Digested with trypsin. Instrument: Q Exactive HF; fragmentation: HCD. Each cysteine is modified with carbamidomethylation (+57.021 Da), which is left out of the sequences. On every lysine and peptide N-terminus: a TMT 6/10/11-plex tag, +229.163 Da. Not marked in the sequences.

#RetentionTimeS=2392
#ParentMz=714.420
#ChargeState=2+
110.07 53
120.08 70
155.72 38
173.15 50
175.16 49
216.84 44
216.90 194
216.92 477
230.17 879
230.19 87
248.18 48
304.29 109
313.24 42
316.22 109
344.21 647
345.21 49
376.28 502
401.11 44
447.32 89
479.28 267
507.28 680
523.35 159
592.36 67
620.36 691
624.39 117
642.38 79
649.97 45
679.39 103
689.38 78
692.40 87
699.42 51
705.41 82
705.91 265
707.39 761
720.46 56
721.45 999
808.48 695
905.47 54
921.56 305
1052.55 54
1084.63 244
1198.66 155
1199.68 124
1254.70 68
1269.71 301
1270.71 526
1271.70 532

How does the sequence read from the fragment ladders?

The neutral mass calculated from the precursor m/z 714.420 and charge 2+ is 1426.825 Da.

y series from the C-terminal end, starting value H2O + H+ (19.018):
y1 376.28: +357.26 = K(+229.16)
y2 523.35: +147.07 = F
y3 624.39: +101.04 = T
y4 721.45: +97.06 = P
y5 808.48: +87.03 = S
y6 921.56: +113.08 = L/I
y7 1084.63: +163.07 = Y
From the last y ion to the whole peptide (MH+): 343.20 = N with the terminal +229.16

b series, N-terminal end first, starting from the mass of a proton (1.007):
b1 344.21: +343.20 = N with the terminal +229.16
b2 507.28: +163.07 = Y
b3 620.36: +113.08 = L/I
b4 707.39: +87.03 = S
b? 1052.55: +345.16 = an open gap
Delta mass, final b ion to full peptide (MH+ minus water): 357.27 = K(+229.16)

Spectrum assigned to NYLSPTFK (calc. 1426.823 Da). The masses do not tell L from I, so that choice is not read from the ladders.

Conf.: 0.99
Interpreted peaks:
ion	m/z
y1	376.28
y2	523.35
y3	624.39
y4	721.45
y5	808.48
y6	921.56
y7	1084.63
b1	344.21
b2	507.28
b3	620.36
b4	707.39
b7	1052.55
b4-H2O	689.38
a1	316.22
a2	479.28
a3	592.36
a4	679.39
parent-H2O 2+	705.41
parent-NH3 2+	705.91
F immonium	120.08
whole tag	230.17